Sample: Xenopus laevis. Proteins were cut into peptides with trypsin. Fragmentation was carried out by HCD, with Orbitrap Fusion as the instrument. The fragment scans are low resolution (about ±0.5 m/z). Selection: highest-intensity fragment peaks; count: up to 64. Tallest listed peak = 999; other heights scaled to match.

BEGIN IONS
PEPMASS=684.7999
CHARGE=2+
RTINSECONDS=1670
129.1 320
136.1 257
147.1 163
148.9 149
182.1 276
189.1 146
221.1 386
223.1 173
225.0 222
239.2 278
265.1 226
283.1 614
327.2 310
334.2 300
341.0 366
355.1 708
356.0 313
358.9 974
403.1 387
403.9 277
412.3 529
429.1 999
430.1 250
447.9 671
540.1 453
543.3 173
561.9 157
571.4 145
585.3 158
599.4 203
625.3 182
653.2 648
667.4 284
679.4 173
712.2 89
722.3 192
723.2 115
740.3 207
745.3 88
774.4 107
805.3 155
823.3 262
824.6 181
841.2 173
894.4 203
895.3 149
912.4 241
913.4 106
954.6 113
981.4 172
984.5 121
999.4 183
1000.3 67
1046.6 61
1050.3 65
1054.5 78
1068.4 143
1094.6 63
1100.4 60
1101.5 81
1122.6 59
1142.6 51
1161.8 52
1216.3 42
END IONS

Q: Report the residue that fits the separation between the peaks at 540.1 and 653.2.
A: Taking the difference yields 113.1, in agreement with leucine or isoleucine (L/I), residue mass 113.1.

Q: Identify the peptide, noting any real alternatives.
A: HTDDALSTASSTY, almost certain

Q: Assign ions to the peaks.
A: y1 182.1, y2 283.1, b2 239.2, b5 540.1, b6 653.2, b6²⁺ 327.2, b7 740.3, b8 841.2, b9 912.4, b10 999.4, y2-H2O 265.1, b2-H2O 221.1, b7-H2O 722.3, b8-H2O 823.3, b9-H2O 894.4, b10-H2O 981.4, b11-H2O 1068.4, a6 625.3, immonium Y 136.1, b7-H2O 13C 723.2, b9-H2O 13C 895.3, b9 13C 913.4, b10 13C 1000.3

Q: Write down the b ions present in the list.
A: b2, b5, b6, b7, b8, b9 and b10.

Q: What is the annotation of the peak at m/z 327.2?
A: The ion b6²⁺ gives the peak at m/z 327.2; it corresponds to the first 6 residues (HTDDAL), charge 2+.

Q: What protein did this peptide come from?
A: Serine/threonine-protein phosphatase 4 regulatory subunit 1 (ppp4r1.L, A0A8J0VHD4), residues 936 to 948; the same sequence is also encoded elsewhere (other genes: 3).

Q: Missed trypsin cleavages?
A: It has none.